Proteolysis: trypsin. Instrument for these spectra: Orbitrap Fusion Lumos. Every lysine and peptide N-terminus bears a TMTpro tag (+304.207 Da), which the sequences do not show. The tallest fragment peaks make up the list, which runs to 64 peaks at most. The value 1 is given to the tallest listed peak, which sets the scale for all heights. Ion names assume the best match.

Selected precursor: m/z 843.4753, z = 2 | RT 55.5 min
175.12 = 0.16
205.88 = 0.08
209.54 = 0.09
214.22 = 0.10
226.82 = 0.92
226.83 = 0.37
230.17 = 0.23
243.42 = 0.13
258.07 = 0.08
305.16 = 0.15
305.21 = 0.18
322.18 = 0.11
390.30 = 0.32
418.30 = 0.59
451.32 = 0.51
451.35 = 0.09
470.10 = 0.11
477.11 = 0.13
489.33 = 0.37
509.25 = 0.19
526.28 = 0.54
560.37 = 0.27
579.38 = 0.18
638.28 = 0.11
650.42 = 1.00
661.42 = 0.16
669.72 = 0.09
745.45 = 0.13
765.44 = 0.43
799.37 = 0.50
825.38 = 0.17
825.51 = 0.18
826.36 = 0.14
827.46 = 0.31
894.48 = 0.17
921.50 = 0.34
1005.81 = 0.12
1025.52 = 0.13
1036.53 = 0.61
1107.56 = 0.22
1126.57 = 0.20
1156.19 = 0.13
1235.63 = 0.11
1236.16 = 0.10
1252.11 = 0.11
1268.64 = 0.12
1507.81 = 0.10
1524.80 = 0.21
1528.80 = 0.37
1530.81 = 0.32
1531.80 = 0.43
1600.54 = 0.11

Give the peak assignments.
cleaved tag 305.21
a1 390.30
b1 418.30
y1 451.32
b2 489.33
b3 560.37
y2 579.38
y3 650.42
b4 661.42
y4 765.44
y5 894.48
b6 921.50
y6 1025.52
b7 1036.53
b8 1107.56
y7 1126.57
b9 1235.63
y9 1268.64

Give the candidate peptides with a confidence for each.
IAATMEN[+0.9840]AQK (prob. 99%)

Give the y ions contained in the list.
y1, y2, y3, y4, y5, y6, y7 and y9.

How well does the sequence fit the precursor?
The theoretical m/z is 843.4730, which gives an error of +2.7 ppm.

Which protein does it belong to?
Maltose/maltodextrin-binding periplasmic protein (malE, P0AEX9, Escherichia coli), residues 343 to 352.